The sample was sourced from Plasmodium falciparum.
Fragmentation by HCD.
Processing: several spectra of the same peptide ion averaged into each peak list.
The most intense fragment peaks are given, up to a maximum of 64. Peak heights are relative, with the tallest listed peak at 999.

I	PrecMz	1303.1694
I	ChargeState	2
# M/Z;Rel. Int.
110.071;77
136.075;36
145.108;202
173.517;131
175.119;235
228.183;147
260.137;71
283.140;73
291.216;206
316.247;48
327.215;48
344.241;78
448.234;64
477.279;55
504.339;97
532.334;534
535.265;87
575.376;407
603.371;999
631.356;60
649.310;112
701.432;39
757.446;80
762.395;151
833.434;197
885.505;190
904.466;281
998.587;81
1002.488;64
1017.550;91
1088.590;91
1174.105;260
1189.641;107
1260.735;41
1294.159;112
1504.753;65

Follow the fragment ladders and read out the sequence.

The precursor m/z of 1303.1694 at charge 2+ translates to a neutral mass of 2604.324 Da.

Series: y; read from: C-terminus; start: water plus a proton (19.018):
y1 175.119: +156.101 = R
y3 448.234: +273.115 = a gap (could be S + W, in either order)
y4 535.265: +87.031 = S
y5 649.310: +114.045 = N
y6 762.395: +113.085 = L/I
y7 833.434: +71.039 = A
y8 904.466: +71.032 = A
y9 1017.550: +113.084 = L/I
y10 1088.590: +71.040 = A
y11 1189.641: +101.051 = T
Mass difference, last y ion to MH+: 1415.69 = a gap, not read here

b ions: N-terminus first, starting mass one proton (1.007):
b1 260.137: +259.130 = D with the terminal +144.10
b2 532.334: +272.197 = K(+144.10)
b3 603.371: +71.037 = A
b5 757.446: +154.075 = a gap (could be G + P, in either order)
b6 885.505: +128.059 = Q
b7 998.587: +113.082 = L/I

From b 998.587, y 1189.641 and the neutral mass: 418.11 = a gap, not read here

Putting the steps together: [iTRAQ4plex]-DK[iTRAQ4plex]A[gap 154.075]QL[gap 418.11]TALAALNS[gap 273.115]R. This is not a full sequence. I and L are not distinguished.

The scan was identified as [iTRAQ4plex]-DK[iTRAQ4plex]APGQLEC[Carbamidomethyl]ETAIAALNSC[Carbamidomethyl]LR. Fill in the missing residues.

154.075: PG, 154.074 by calculation
418.11: EC[Carbamidomethyl]E, 418.116 by calculation
273.115: C[Carbamidomethyl]L, 273.115 by calculation
Its calculated mass is 2604.324 Da, and the precursor gives 2604.324.

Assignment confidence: 99%
Matched peaks: 145.108 [cleaved tag] | 175.119 [y_1+] | 260.137 [b_1+] | 283.140 [int PGQ] | 316.247 [int K[iTRAQ4plex]A-CO] | 344.241 [int K[iTRAQ4plex]A] | 448.234 [y_3+] | 504.339 [a_2+] | 532.334 [b_2+] | 535.265 [y_4+] | 575.376 [a_3+] | 603.371 [b_3+] | 649.310 [y_5+] | 757.446 [b_5+] | 762.395 [y_6+] | 833.434 [y_7+] | 885.505 [b_6+] | 904.466 [y_8+] | 998.587 [b_7+] | 1017.550 [y_9+] | 1088.590 [y_10+] | 1189.641 [y_11+] | 1294.159 [parent-H2O++]